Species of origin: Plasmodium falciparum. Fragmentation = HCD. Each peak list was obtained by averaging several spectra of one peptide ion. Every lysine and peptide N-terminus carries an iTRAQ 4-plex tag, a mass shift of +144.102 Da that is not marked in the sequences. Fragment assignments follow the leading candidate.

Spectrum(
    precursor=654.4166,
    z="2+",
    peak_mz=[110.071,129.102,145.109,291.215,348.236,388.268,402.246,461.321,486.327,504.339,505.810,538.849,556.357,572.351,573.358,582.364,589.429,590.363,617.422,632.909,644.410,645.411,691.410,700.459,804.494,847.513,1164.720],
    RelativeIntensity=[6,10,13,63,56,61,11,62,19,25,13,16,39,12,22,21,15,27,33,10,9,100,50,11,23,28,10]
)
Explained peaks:
| m/z | ion |
|---|---|
| 145.11 | whole tag |
| 291.22 | y1 |
| 348.24 | y2 |
| 461.32 | y3 |
| 486.33 | b2-18 |
| 504.34 | b2 |
| 538.85 | y7^2 |
| 572.35 | y4-18 |
| 589.43 | a3 |
| 590.36 | y4 |
| 617.42 | b3 |
| 645.41 | parent-18^2 |
| 691.41 | y5 |
| 700.46 | b4-18 |
| 804.49 | y6 |
| 847.51 | b5 |
Suggested sequence: SKLTELGK
Reliability: 99%
Alternatives: none
Modified residues: only the fixed ones; Formula: C50[13C]9H106N13[15N]3O16; Calculated monoisotopic mass: 1306.8186 Da; Bond coverage: 7 of 7; Residues the ladder does not order: none